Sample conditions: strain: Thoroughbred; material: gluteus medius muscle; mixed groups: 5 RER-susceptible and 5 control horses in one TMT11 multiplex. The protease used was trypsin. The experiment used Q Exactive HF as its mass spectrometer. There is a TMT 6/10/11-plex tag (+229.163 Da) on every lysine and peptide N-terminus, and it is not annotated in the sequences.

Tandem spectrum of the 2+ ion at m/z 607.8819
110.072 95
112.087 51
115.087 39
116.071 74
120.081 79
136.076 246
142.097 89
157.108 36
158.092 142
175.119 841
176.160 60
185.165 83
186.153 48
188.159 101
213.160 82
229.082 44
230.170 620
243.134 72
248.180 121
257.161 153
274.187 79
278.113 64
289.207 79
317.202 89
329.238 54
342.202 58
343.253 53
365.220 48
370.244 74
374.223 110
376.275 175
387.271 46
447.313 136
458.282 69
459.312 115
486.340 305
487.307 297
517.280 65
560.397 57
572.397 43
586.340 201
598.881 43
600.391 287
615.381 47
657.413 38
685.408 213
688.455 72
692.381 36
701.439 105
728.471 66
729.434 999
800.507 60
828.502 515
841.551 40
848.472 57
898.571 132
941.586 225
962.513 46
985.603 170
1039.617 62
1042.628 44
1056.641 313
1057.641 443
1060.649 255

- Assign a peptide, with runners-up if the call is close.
  SGLLEVLVR
Probability: 99%
Competing matches: none

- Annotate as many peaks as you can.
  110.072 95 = unknown
112.087 51 = imm R-NH3
115.087 39 = unknown
116.071 74 = unknown
120.081 79 = unknown
136.076 246 = unknown
142.097 89 = unknown
157.108 36 = y1-H2O
158.092 142 = y1-NH3
175.119 841 = y1
176.160 60 = unknown
185.165 83 = internal VL-CO
186.153 48 = unknown
188.159 101 = unknown
213.160 82 = internal VL
229.082 44 = unknown
230.170 620 = tag ion
243.134 72 = internal LE
248.180 121 = unknown
257.161 153 = y2-NH3
274.187 79 = y2
278.113 64 = unknown
289.207 79 = a1
317.202 89 = b1
329.238 54 = unknown
342.202 58 = internal LEV
343.253 53 = unknown
365.220 48 = unknown
370.244 74 = y3-NH3
374.223 110 = b2
376.275 175 = unknown
387.271 46 = y3
447.313 136 = unknown
458.282 69 = unknown
459.312 115 = a3
486.340 305 = y4
487.307 297 = b3
517.280 65 = unknown
560.397 57 = unknown
572.397 43 = a4
586.340 201 = unknown
598.881 43 = precursor-H2O^2+
600.391 287 = b4
615.381 47 = y5
657.413 38 = unknown
685.408 213 = unknown
688.455 72 = unknown
692.381 36 = unknown
701.439 105 = a5
728.471 66 = y6
729.434 999 = b5
800.507 60 = a6
828.502 515 = b6
841.551 40 = y7
848.472 57 = unknown
898.571 132 = y8
941.586 225 = b7
962.513 46 = unknown
985.603 170 = unknown
1039.617 62 = unknown
1042.628 44 = unknown
1056.641 313 = unknown
1057.641 443 = unknown
1060.649 255 = unknown

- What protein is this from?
  Syntrophin beta 1 (SNTB1, A0A5F5PNE8), residues 23 to 31.